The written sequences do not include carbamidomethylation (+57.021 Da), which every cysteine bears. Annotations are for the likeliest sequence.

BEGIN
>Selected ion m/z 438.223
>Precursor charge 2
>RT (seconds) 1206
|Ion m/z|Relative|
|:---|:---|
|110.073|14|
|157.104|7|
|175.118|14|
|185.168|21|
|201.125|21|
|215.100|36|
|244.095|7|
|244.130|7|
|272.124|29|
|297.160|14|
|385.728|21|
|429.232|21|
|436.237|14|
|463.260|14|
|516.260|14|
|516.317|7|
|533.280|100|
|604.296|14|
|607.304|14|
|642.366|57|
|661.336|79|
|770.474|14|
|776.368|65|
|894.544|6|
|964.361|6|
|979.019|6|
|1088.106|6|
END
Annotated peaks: 175.118 [y1], 436.237 [y3], 533.280 [y4], 661.336 [y6], 776.368 [y7], 215.100 [b2], 272.124 [b3], 516.260 [y4-NH3], 244.130 [a3]
Proposed peptides: {"VDGAPNFR": "99%"}
Monoisotopic mass: 874.4297 Da
Bond coverage: 6 of 7
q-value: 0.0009
Protein's organism: Cicer arietinum
Observed mass: 874.431 Da

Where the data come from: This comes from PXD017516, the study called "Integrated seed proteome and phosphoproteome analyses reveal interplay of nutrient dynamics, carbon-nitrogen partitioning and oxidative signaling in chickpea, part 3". Taxon: Cicer arietinum. Protein digestion was performed with trypsin. Mass spectrometer: TripleTOF 6600.